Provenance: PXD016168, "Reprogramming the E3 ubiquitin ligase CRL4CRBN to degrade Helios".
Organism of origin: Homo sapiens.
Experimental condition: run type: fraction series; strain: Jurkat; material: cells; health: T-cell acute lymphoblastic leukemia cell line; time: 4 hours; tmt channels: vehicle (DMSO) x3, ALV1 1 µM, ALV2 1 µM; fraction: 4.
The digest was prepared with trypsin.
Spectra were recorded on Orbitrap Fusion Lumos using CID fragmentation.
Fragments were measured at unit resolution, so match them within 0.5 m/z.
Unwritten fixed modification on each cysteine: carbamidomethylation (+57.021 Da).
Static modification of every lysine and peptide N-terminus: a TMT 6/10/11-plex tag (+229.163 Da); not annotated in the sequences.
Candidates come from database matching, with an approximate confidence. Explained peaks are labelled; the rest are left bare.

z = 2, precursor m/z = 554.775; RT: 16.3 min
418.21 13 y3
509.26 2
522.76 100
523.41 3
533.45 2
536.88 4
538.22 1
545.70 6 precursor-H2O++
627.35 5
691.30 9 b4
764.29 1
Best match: M(ox)AQDGWR (0.90)
Chemical formula: C44[13C]4H74N13[15N]O14S; Theoretical neutral mass: 1107.5334 Da; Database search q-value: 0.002; Protein match: Alpha-N-acetylgalactosaminidase (NAGA, P17050); Position in protein: 62-68